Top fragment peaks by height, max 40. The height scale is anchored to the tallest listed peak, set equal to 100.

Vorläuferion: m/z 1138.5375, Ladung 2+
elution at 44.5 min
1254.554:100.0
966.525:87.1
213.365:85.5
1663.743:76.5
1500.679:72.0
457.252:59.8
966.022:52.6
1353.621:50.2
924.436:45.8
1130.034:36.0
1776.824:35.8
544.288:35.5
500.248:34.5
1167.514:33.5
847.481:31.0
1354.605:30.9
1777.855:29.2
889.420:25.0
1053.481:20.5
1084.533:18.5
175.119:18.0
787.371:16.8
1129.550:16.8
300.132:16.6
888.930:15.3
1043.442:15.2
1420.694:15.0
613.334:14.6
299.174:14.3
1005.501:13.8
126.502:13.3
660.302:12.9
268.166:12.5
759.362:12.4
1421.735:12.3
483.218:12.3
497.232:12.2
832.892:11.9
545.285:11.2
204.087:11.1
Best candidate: VTNNALYFVSNEHNESPGQR
Reliability: 99%
Other possibilities: none close
Mods: none
Chemical formula: C97H146N30O34
Precursor mass error: -0.6 ppm
Share of listed intensity explained: 61%
Backbone bonds with an ion: 12 of 19
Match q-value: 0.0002
Neutral mass: 2275.060 Da
Stretches of unproven order: V1-A5, N14-E15, P17-Q19
Ions assigned:
1254.554,y_11
1663.743,y_14
1500.679,y_13
457.252,y_4
1353.621,y_12
924.436,y_8
1130.034,parent-NH3^2
1776.824,y_15
544.288,y_5
500.248,b_5
1167.514,y_10
1053.481,y_9
175.119,y_1
787.371,y_7
1129.550,parent-H2O^2
300.132,NNA internal
888.930,y_15^2
613.334,b_6
299.174,NAL internal
1005.501,b_9-NH3
759.362,b_7-NH3
483.218,b_5-NH3

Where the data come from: The sample was obtained from Danio rerio. Sample conditions: material: gastrointestinal tract. Proteolytic enzyme: trypsin. Instrument: Q Exactive HF (fragmentation by HCD).